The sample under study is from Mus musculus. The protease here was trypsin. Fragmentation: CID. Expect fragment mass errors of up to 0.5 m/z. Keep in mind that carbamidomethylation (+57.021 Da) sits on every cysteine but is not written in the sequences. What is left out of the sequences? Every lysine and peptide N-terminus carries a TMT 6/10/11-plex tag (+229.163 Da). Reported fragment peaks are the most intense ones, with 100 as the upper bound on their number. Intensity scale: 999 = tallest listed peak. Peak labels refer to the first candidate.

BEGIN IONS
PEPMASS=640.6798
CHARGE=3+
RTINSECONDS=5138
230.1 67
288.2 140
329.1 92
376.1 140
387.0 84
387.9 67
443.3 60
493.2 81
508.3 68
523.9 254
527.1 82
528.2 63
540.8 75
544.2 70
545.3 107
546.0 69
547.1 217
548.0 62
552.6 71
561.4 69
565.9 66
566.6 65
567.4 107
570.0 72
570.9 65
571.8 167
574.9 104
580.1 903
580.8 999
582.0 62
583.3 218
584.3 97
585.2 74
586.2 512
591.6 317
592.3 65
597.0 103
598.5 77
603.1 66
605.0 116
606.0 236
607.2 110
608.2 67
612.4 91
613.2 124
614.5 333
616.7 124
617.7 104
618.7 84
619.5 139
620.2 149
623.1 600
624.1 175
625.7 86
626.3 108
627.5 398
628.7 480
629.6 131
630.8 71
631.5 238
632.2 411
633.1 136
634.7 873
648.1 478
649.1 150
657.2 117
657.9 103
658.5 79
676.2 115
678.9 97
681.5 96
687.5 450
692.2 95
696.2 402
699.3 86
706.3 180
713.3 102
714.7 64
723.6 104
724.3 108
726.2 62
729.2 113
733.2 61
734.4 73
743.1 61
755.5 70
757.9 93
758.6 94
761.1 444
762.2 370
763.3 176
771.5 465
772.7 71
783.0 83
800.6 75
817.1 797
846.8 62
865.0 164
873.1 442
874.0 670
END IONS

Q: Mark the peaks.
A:
y(3) 387.0
y(4) 547.1
y(5) 648.1
y(10)^2 632.2
b(4) 544.2
b(5) 657.2
b(8)^2 523.9
b(9)^2 580.1
b(11)^2 687.5
b(14)^2 873.1
b(1) or b(5)^2 329.1
y(6) or y(13)^2 761.1
b(6) or b(13)^2 817.1
parent-H2O^3 634.7
y(4)+i 548.0
y(5)+i 649.1

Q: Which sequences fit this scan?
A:
1. VASGICDNLLTCVIR [99%]

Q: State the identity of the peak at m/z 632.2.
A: The identity of the m/z 632.2 peak is y(10)^2: the last 10 residues (CDNLLTCVIR), charge 2+.

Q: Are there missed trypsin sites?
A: Missed cleavages: none.

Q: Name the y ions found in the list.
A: y3, y4, y5 and y10.